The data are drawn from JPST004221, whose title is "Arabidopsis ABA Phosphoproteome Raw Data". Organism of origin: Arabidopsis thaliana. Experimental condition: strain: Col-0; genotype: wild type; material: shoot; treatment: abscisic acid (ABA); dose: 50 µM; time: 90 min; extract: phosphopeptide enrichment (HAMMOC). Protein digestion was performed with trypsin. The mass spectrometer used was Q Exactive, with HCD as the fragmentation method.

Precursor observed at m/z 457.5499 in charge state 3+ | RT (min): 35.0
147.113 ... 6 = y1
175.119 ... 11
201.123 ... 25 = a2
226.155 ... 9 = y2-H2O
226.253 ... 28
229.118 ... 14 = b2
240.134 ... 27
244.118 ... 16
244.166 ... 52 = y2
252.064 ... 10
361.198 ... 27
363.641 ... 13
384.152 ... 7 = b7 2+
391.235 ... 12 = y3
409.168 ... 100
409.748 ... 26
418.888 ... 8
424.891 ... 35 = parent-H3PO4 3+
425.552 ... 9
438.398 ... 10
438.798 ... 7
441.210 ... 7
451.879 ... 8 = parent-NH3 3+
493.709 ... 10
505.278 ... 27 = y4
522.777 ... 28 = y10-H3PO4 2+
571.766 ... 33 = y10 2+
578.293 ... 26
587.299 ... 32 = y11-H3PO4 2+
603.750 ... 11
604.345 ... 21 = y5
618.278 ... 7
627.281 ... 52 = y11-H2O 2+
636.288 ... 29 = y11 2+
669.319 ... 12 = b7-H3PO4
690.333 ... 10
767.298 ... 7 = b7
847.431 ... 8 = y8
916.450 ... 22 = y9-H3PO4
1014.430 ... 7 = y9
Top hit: VEKS(ph)GGEVNFPK [0.99]
Mods: phosphorylation on S4; Elemental formula: C57H92N15O22P; Mass error: -0.0 ppm; Share of listed intensity explained: 55%; Cleavages seen: 9 of 11; Protein match: At3g63160 (OEP6, Q9M1X3); Measured neutral mass: 1369.628 Da